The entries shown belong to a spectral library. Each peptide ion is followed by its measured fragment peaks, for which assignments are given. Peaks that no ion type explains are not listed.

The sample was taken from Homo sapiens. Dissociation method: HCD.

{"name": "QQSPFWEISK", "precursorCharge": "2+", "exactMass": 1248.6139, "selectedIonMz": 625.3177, "MZ": [120.081,129.102,130.086,147.112,159.091,173.129,201.123,234.145,239.115,240.098,243.133,257.124,316.129,326.147,327.129,347.227,453.739,476.272,560.250,570.268,616.309,662.350,756.341,760.370,809.415,906.470,993.502], "i": [20,32,10,21,25,9,18,55,34,52,17,18,17,13,20,31,46,35,17,8,100,53,8,9,37,65,60], "label": ["imm. F","y1-H2O","y1-NH3","y1","imm. W","IS-CO internal","IS internal","y2","b2-H2O","b2-NH3","EI internal","b2","WE internal","b3-H2O","b3-NH3","y3","y7++","y4","PFWE internal","b5-H2O","precursor-H2O++","y5","b6-H2O","PFWEIS internal","y6","y7","y8"]}
Probability: 99%

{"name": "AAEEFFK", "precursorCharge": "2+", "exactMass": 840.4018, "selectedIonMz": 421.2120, "MZ": [115.088,120.082,129.103,130.087,143.082,147.114,173.093,201.088,241.083,259.093,272.124,276.170,277.120,277.153,294.183,330.132,388.153,406.162,441.252,552.283,570.296,681.329,699.340,770.375], "i": [83,55,37,18,51,34,7,14,6,16,4,12,4,3,60,7,15,18,36,7,49,30,100,66], "label": ["a2","imm. F","y1-H2O","y1-NH3","b2","y1","AE-CO internal","AE internal","EE-H2O internal","EE internal","b3","y2-H2O","EF internal","y2-NH3","y2","AEE internal","EEF-H2O internal","EEF internal","y3","y4-H2O","y4","y5-H2O","y5","y6"]}
Probability: 99%

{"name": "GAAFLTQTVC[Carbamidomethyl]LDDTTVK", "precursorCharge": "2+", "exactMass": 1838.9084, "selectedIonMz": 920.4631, "MZ": [120.081,129.066,129.102,147.113,191.118,200.103,212.103,219.113,230.114,233.165,246.181,261.160,319.177,347.172,347.229,389.149,432.260,448.277,460.255,504.176,543.290,563.305,678.331,791.416,951.446,1050.515,1151.563,1262.594,1279.616,1362.657,1380.667,1493.748], "i": [34,19,13,23,12,100,14,18,24,18,15,16,59,40,21,16,26,36,12,19,13,39,35,31,74,51,56,26,21,13,68,22], "label": ["imm. F","b2","y1-H2O","y1","AF-CO internal","b3","TQ-H2O internal","AF internal","TQ internal","FL-CO internal","y2","FL internal","a4","b4","y3","C[Carbamidomethyl]LD internal","a5","y4","b5","C[Carbamidomethyl]LDD internal","b6-H2O","y5","y6","y7","y8","y9","y10","y11-NH3","y11","y12-H2O","y12","y13"]}
Probability: 99%